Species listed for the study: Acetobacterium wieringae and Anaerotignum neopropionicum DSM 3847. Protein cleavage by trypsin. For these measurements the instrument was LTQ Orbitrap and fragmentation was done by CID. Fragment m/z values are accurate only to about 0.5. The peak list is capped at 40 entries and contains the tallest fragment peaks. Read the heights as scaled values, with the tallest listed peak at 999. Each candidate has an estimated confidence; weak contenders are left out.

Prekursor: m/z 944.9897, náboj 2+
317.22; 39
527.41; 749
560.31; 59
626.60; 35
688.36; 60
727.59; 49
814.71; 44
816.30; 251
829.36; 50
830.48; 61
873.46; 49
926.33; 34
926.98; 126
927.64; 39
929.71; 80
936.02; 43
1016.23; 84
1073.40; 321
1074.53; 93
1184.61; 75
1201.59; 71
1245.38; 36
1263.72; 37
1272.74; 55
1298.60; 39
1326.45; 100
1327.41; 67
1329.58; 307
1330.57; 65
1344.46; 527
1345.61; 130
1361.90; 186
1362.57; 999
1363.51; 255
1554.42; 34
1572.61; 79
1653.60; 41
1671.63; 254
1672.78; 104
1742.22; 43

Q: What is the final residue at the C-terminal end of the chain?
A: Residue: lysine (K).

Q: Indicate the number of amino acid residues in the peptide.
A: Residue count: 19.

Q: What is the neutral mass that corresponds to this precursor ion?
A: Take the m/z, subtract 1.00728, multiply what remains by 2, and you get 1887.965 Da.

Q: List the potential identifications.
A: IAM[Oxidation]EVGAQGSDSTVPLVAK (prob. 99%)

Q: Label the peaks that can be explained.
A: 317.22 y3 | 527.41 y5 | 560.31 b5 | 626.60 y6 | 688.36 b7 | 727.59 y7 | 816.30 b8 | 873.46 b9 | 929.71 y9 | 936.02 precursor-H2O^2 | 1016.23 y10 | 1073.40 y11 | 1074.53 y11 M+1 | 1184.61 y12-NH3 | 1201.59 y12 | 1245.38 b13-H2O | 1263.72 b13 | 1272.74 y13 | 1329.58 y14 | 1330.57 y14 M+1 | 1344.46 b14-H2O | 1362.57 b14 | 1363.51 b14 M+1 | 1572.61 b16 | 1653.60 b17-H2O | 1671.63 b17 | 1672.78 b17 M+1

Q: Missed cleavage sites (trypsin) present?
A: It has none.